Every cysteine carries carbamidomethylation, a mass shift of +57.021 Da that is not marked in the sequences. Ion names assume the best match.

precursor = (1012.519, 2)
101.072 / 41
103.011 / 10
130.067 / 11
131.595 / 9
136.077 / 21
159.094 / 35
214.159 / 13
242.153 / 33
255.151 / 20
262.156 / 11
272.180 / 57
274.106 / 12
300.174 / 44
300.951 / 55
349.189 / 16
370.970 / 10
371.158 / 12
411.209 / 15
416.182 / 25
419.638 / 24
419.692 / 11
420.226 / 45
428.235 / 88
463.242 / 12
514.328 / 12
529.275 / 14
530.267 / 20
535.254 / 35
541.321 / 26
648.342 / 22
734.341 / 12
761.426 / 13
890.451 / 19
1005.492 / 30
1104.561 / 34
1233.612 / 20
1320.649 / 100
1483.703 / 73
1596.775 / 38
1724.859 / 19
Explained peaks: y2 +SR = 262.16 | y3 +S = 349.19 | y4 +A = 420.23 | y5 +D = 535.25 | y6 +L = 648.34 | y7 +L = 761.43 | y9 +DE = 1005.49 | y10 +V = 1104.56 | y11 +E = 1233.61 | y12 +S = 1320.65 | y13 +Y = 1483.70 | y14 +L = 1596.78 | y15 +Q = 1724.86 | b2 +WL = 300.17 | b3 +Q = 428.24 | b4 +L = 541.32 | b3-NH3 = 411.21 | a2 = 272.18 | LQ-CO internal = 214.16 | LQ internal = 242.15 | DAS internal = 274.11 | imm(Q) = 101.07 | imm(Y) = 136.08 | imm(W) = 159.09
Suggested sequence: WLQLYSEVDELLDASSR [0.99]
Formula: C90H138N22O31
Matched intensity: 75%
Backbone bonds with an ion: 13 of 16
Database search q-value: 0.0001
Observed mass: 2023.023 Da

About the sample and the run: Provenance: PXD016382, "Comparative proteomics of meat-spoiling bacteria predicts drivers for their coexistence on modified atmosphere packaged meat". Conditions of this sample: material: bacterial cells; medium: meat simulation medium; time: exponential growth phase. Proteolysis was carried out with trypsin. Which instrument and fragmentation? Q Exactive HF-X and HCD.